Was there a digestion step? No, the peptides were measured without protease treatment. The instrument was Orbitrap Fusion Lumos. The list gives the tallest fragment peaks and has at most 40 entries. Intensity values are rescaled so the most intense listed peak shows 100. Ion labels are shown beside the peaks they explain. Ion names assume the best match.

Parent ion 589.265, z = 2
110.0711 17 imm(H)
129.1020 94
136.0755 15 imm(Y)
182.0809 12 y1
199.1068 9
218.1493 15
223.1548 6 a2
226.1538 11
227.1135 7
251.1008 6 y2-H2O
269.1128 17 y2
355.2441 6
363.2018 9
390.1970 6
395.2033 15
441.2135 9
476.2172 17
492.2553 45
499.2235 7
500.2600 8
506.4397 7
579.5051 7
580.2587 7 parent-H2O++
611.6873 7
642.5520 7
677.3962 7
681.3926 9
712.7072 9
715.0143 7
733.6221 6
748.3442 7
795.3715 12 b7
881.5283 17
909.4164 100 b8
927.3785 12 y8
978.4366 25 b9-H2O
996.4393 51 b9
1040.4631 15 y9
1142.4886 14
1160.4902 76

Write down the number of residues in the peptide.
Length: 10 residues.

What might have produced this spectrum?
HLRDESGNSY
Assignment confidence: 99%

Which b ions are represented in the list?
b7, b8 and b9.